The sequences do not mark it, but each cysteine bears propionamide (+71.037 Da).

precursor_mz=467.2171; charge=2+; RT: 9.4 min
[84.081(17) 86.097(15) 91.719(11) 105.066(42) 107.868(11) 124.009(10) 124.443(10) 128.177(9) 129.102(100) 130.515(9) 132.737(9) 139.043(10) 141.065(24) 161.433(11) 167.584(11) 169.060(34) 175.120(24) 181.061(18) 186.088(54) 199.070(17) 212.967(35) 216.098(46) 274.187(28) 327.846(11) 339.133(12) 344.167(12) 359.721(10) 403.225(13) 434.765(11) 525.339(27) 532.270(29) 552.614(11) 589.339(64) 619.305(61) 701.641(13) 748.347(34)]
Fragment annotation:
* 175.120 = y1+
* 274.187 = y2+
* 403.225 = y3+
* 619.305 = y5+
* 748.347 = y6+
* 186.088 = b3+
Best candidate: GAGETDEVR
How sure: firm
Bonds covered: 5 of 8
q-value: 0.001
Protein: Kallikrein related peptidase 12 (KLK12, A0AAA9RZJ6)
Organism: Bos taurus

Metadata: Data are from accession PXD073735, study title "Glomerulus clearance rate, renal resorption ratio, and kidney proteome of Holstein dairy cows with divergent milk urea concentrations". In terms of species, the sample is from Bos taurus. Recorded for this sample: strain: German Holstein; material: kidney cortex and medulla; medium: total mixed ration, 15% crude protein. The proteins underwent trypsin digestion. The experiment used Q Exactive HF as its mass spectrometer.